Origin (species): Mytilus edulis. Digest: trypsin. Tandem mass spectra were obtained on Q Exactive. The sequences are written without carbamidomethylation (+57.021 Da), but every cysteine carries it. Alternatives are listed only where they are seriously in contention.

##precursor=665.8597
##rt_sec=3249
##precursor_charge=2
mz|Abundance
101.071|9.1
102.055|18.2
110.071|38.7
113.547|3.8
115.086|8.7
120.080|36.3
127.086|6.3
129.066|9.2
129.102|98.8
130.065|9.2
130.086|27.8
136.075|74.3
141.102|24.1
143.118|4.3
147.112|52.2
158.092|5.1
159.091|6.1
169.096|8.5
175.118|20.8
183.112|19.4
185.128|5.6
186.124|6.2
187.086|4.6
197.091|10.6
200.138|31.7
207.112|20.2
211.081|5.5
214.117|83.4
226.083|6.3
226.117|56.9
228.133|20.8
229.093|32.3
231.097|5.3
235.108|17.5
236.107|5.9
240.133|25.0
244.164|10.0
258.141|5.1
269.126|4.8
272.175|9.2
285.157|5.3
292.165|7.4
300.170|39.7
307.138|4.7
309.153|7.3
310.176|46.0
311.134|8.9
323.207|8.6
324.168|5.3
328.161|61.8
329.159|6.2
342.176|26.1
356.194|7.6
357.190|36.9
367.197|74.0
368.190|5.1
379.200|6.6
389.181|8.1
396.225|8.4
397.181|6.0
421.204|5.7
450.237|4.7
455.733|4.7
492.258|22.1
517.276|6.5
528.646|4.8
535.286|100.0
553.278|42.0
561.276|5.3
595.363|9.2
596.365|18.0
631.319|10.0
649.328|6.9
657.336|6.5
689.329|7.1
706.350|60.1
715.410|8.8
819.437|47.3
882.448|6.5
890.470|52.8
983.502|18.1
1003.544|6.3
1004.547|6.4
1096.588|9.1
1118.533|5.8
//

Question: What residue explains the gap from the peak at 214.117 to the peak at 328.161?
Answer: Gap: 114.044 | Match: asparagine (N) | Residue mass: 114.043

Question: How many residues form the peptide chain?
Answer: Residues: 12.

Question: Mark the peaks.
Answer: 101.071 -> imm Q, 129.102 -> y1-H2O, 130.086 -> y1-NH3, 136.075 -> imm Y, 147.112 -> y1, 185.128 -> internal LA, 186.124 -> a2, 197.091 -> b2-NH3, 200.138 -> internal NL-CO, 214.117 -> b2, 226.117 -> internal PQ, 228.133 -> internal NL, 229.093 -> internal NN, 269.126 -> internal GNP, 285.157 -> internal IGN, 292.165 -> y2-H2O, 310.176 -> y2, 311.134 -> b3-NH3, 328.161 -> b3, 342.176 -> internal NNL, 356.194 -> internal AIGN, 389.181 -> internal PQY, 397.181 -> internal GNPQ, 421.204 -> y3-NH3, 517.276 -> y4-H2O, 535.286 -> y4, 649.328 -> y5, 689.329 -> y6-NH3, 706.350 -> y6, 819.437 -> y7, 890.470 -> y8, 1003.544 -> y9, 1004.547 -> y9 iso1

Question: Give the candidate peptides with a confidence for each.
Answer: VNNLAIGNPQYK
P(correct): 0.99

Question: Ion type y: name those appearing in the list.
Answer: y1, y2, y4, y5, y6, y7, y8 and y9.

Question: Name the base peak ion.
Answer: The ion y4 accounts for m/z 535.286: the last 4 residues (PQYK), charge 1+.